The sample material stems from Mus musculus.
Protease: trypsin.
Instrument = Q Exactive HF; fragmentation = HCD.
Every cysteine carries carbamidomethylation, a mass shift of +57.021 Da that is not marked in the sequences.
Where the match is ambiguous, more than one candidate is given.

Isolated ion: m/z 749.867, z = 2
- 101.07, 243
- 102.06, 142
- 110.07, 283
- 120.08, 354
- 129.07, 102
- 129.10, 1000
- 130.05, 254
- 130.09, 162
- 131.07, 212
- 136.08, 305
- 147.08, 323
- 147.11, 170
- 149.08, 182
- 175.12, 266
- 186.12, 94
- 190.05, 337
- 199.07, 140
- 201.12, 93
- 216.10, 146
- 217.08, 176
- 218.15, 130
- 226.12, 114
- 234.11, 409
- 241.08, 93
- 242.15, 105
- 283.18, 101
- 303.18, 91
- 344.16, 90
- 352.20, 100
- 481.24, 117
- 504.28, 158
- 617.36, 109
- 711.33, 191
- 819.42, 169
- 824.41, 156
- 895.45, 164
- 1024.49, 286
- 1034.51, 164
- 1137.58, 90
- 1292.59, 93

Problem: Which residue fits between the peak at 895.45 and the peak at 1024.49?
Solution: The step is 129.04; glutamate (E) has residue mass 129.04 and matches it.

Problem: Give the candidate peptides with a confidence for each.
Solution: TLHETELAELQSQ (confidence 99%)

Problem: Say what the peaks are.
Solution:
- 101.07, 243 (Imm-Q)
- 102.06, 142 (Imm-E)
- 110.07, 283 (Imm-H)
- 120.08, 354 (unknown)
- 129.07, 102 (y1-H2O)
- 129.10, 1000 (unknown)
- 130.05, 254 (y1-NH3)
- 130.09, 162 (unknown)
- 131.07, 212 (unknown)
- 136.08, 305 (unknown)
- 147.08, 323 (y1)
- 147.11, 170 (unknown)
- 149.08, 182 (unknown)
- 175.12, 266 (unknown)
- 186.12, 94 (unknown)
- 190.05, 337 (unknown)
- 199.07, 140 (unknown)
- 201.12, 93 (unknown)
- 216.10, 146 (y2-H2O)
- 217.08, 176 (y2-NH3)
- 218.15, 130 (unknown)
- 226.12, 114 (unknown)
- 234.11, 409 (y2)
- 241.08, 93 (unknown)
- 242.15, 105 (unknown)
- 283.18, 101 (unknown)
- 303.18, 91 (unknown)
- 344.16, 90 (y3-H2O)
- 352.20, 100 (b3)
- 481.24, 117 (b4)
- 504.28, 158 (unknown)
- 617.36, 109 (unknown)
- 711.33, 191 (b6)
- 819.42, 169 (unknown)
- 824.41, 156 (b7)
- 895.45, 164 (b8)
- 1024.49, 286 (b9)
- 1034.51, 164 (unknown)
- 1137.58, 90 (b10)
- 1292.59, 93 (unknown)